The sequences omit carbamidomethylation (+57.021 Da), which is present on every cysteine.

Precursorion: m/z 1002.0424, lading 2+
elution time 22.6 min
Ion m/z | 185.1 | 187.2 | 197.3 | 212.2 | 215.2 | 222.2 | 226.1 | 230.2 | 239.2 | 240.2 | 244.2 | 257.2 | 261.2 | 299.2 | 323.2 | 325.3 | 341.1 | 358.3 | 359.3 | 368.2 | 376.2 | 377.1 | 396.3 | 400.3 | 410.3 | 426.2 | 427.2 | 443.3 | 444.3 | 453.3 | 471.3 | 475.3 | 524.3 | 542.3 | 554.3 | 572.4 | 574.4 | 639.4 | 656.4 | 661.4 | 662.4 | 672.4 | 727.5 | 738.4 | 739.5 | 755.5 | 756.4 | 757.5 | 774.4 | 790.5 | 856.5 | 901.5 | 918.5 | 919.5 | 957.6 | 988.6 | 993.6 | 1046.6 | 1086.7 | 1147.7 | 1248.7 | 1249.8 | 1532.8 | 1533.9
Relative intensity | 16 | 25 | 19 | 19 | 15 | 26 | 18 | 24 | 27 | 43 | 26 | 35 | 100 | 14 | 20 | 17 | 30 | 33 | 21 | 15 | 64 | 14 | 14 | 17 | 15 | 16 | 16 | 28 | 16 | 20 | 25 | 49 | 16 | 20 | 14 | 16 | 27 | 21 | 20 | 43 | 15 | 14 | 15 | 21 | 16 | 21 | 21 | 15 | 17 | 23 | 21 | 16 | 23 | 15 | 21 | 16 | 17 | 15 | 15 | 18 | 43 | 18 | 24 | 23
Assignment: KQTIANVTTKQESVVDNK, very strong
Chemical formula: C84H147N25O31; Error: +0.4 ppm; Explained intensity: 65%; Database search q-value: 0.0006; Species: Chlamydomonas reinhardtii; Precursor neutral mass: 2002.070 Da; Residues whose order the peaks leave open: K1-Q2, N17-K18
Fragment ions: 261.2 -> y2; 376.2 -> y3; 475.3 -> y4; 240.2 -> b2-NH3; 661.4 -> y6; 1248.7 -> y11; 257.2 -> b2; 358.3 -> b3; 341.1 -> b3-NH3; 443.3 -> a4; 239.2 -> b2-H2O; 574.4 -> y5; 244.2 -> y2-NH3; 471.3 -> b4; 1532.8 -> y14; 918.5 -> y8; 1533.9 -> y14 isotope; 790.5 -> y7; 639.4 -> b6-NH3; 957.6 -> b9; 856.5 -> b8; 738.4 -> b7-NH3; 755.5 -> b7; 656.4 -> b6; 542.3 -> b5; 453.3 -> b4-H2O; 1147.7 -> y10; 1249.8 -> y11 isotope; 901.5 -> y8-NH3; 727.5 -> a7; 662.4 -> y6 isotope; 1046.6 -> y9; 919.5 -> y8 isotope; 377.1 -> y3 isotope

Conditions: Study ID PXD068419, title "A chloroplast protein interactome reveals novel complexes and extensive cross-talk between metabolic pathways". Sample species: Chlamydomonas reinhardtii. Digested with trypsin. Recorded on Orbitrap Fusion Lumos. Fragments were measured at unit resolution, so match them within 0.5 m/z.